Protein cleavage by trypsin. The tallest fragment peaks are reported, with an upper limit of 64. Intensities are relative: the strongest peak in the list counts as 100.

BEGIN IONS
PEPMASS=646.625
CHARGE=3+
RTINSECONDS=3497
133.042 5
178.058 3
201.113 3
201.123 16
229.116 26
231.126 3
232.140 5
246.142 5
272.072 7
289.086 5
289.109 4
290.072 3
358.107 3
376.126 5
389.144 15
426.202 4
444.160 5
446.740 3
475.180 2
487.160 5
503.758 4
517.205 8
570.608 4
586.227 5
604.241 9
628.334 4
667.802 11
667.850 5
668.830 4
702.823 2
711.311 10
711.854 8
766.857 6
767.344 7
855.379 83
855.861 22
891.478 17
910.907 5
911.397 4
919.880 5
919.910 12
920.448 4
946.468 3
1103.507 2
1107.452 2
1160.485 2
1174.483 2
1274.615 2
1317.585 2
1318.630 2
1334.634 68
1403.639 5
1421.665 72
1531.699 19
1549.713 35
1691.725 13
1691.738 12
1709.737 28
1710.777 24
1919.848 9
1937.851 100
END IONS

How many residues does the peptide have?
It contains 16 residues.

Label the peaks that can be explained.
{"y2 +GR": 232.140, "y7": 891.478, "y8^2 +D": 503.758, "y11 +PC(cam)A": 1334.634, "y12 +S": 1421.665, "y13 +Q": 1549.713, "y14 +C(cam)": 1709.737, "y14^2": 855.379, "y15^2 +E": 919.910, "b2 +VE": 229.116, "b3 +C(cam)": 389.144, "b4 +Q": 517.205, "b5 +S": 604.241, "b10": 1160.485, "y11-NH3": 1317.585, "y12-H2O": 1403.639, "y12-NH3^2": 702.823, "y13-H2O": 1531.699, "y13-NH3^2": 766.857, "y14-H2O": 1691.738, "y15-H2O^2": 910.907, "y15-NH3^2": 911.397, "b5-H2O": 586.227, "a2": 201.123, "precursor": 1937.851, "internal C(cam)QS": 376.126, "imm(C(cam))": 133.042}

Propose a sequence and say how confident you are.
VEC(cam)QSPC(cam)ADLNRFEGR (very strong)

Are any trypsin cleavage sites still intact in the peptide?
n = 1; after R12.

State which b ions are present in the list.
b2, b3, b4, b5 and b10.

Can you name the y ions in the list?
y2, y7, y8, y11, y12, y13, y14 and y15.